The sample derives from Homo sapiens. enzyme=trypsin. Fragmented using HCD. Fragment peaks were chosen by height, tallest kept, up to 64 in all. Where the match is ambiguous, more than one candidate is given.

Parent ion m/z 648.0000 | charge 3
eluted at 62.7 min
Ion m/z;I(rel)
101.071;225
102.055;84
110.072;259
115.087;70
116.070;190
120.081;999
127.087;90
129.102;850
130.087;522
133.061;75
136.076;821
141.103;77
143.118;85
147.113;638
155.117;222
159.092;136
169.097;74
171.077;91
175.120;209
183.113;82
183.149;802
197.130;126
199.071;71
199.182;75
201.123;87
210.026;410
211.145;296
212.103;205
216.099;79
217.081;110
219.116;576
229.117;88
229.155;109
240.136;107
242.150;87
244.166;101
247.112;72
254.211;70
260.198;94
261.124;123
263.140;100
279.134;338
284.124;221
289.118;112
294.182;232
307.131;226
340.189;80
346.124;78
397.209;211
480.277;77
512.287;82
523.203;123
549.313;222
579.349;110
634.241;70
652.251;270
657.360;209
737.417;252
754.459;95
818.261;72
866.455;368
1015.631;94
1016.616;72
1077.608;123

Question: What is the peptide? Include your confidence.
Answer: (+42.01)-TYTDELTPIESAVSVFK [90%]

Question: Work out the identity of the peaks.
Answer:
mz,ion
102.055,E immonium
116.070,a1
120.081,F immonium
129.102,y1-H2O
130.087,y1-NH3
136.076,Y immonium
147.113,y1
183.149,PI-CO internal
197.130,y3^2+
199.071,TD-H2O internal
211.145,PI internal
217.081,TD internal
279.134,a2
289.118,b2-H2O
294.182,y2
307.131,b2
340.189,PIE internal
346.124,TDE internal
480.277,y4
523.203,b4
579.349,y5
634.241,b5-H2O
652.251,b5
737.417,y7
866.455,y8

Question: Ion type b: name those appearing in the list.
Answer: b2, b4 and b5.

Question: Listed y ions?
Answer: y1, y2, y3, y4, y5, y7 and y8.

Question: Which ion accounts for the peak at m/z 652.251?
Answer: The peak at m/z 652.251 comes from b5, that is, the first 5 residues (TYTDE), charge 1+.